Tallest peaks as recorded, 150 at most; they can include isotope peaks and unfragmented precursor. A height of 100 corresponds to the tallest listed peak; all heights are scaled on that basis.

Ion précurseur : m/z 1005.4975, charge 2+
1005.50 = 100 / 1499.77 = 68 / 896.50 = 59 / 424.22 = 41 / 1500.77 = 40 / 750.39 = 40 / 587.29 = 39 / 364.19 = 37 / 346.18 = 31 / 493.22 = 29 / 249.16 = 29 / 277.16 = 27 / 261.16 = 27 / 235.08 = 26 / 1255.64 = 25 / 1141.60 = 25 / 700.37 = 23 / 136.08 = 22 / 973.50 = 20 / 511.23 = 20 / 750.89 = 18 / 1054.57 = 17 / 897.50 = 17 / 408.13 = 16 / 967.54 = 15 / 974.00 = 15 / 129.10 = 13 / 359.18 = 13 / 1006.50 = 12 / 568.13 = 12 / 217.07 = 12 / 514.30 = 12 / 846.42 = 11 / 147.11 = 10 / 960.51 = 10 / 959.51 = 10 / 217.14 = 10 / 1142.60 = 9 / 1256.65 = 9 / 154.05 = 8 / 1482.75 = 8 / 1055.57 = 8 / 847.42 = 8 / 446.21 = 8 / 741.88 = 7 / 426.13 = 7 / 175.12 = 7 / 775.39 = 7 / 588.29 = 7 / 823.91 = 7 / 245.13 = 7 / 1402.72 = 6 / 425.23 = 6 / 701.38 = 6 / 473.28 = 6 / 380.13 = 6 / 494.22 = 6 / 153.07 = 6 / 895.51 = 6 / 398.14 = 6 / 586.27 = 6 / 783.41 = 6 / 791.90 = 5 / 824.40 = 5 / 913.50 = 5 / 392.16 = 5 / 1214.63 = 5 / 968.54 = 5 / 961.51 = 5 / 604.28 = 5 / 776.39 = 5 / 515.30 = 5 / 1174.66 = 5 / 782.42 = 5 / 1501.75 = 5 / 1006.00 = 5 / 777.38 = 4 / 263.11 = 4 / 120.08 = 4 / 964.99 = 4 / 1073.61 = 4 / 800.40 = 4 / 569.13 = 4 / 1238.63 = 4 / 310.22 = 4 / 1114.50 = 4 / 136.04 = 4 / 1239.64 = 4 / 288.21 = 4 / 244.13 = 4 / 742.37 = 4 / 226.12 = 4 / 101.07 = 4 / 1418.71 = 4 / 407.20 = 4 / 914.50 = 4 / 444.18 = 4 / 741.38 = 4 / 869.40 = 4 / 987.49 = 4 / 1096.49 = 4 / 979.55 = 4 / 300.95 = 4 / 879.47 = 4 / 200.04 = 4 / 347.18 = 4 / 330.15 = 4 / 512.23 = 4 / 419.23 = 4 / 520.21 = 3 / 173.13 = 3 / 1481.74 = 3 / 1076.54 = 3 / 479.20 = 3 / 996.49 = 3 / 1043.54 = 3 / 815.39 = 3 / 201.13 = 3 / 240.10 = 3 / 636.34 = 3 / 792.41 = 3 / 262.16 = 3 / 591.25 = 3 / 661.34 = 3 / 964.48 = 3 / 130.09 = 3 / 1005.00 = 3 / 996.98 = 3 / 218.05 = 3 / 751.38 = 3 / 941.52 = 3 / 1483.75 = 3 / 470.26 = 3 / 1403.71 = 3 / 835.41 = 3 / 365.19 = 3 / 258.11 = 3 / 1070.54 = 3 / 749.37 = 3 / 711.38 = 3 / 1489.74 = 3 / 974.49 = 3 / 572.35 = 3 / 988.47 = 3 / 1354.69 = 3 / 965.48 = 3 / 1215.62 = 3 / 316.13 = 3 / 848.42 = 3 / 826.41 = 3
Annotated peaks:
m/z 147.11: y1 +K
m/z 261.16: y2 +N
m/z 424.22: y3 +Y
m/z 587.29: y4 +Y
m/z 700.37: y5 +L
m/z 896.50: y7 +PV
m/z 967.54: y8 +A
m/z 1054.57: y9 +S
m/z 1141.60: y10 +S
m/z 1255.64: y11 +N
m/z 1402.72: y12 +F
m/z 1499.77: y13 +P
m/z 750.39: y13++
m/z 823.91: y14++ +M(ox)
m/z 277.16: b2 +LY
m/z 364.19: b3 +S
m/z 511.23: b4 +M(ox)
m/z 869.40: b7 +PFN
m/z 1114.50: b10 +SSA
m/z 129.10: y1-H2O
m/z 130.09: y1-NH3
m/z 244.13: y2-NH3
m/z 407.20: y3-NH3
m/z 782.42: y6-NH3
m/z 879.47: y7-NH3
m/z 1238.63: y11-NH3
m/z 1482.75: y13-NH3
m/z 741.38: y13-H2O++
m/z 741.88: y13-NH3++
m/z 791.90: y14-CH4SO++
m/z 815.39: y14-NH3++
m/z 346.18: b3-H2O
m/z 493.22: b4-H2O
m/z 1096.49: b10-H2O
m/z 249.16: a2
m/z 973.50: p-CH4SO++
m/z 996.49: p-H2O++
m/z 1005.50: p++
m/z 217.07: internal SM(ox)-H2O
m/z 217.14: internal PF-CO
m/z 235.08: internal SM(ox)
m/z 245.13: internal PF
m/z 310.22: internal PVL
m/z 359.18: internal PFN
m/z 380.13: internal YSM(ox)-H2O
m/z 398.14: internal YSM(ox)
m/z 446.21: internal PFNS
m/z 473.28: internal PVLY
m/z 479.20: internal SM(ox)PF
m/z 604.28: internal PFNSSA
m/z 120.08: imm F
m/z 136.08: imm Y
m/z 262.16: y2 13C
m/z 347.18: b3-H2O 13C
m/z 365.19: b3 13C
m/z 425.23: y3 13C
m/z 494.22: b4-H2O 13C
m/z 512.23: b4 13C
m/z 588.29: y4 13C
m/z 701.38: y5 13C
m/z 742.37: y13-NH3++ 13C
m/z 750.89: y13++ 13C
m/z 792.41: y14-CH4SO++ 13C
m/z 824.40: y14++ 13C
m/z 897.50: y7 13C
m/z 968.54: y8 13C
m/z 974.00: p-CH4SO++ 13C
m/z 974.49: p-CH4SO++ 13C2
m/z 996.98: p-H2O++ 13C
m/z 1006.00: p++ 13C
m/z 1055.57: y9 13C
m/z 1142.60: y10 13C
m/z 1256.65: y11 13C
m/z 1403.71: y12 13C
m/z 1483.75: y13-NH3 13C
m/z 1500.77: y13 13C
Peptide call: LYSM(ox)PFNSSAPVLYYNK (very strong)
PTMs: oxidation on M4; Molecular formula: C94H136N20O27S; Calculated mass: 2008.9605 Da; Precursor mass error: +9.9 ppm; Matched intensity: 76%; Backbone bonds with an ion: 14 of 16; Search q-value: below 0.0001; Measured neutral mass: 2008.980 Da

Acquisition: Recorded for this sample: material: bacterial cells; medium: meat simulation medium; time: exponential growth phase. Proteolysis: trypsin. Instrument: Q Exactive HF-X (fragmentation by HCD).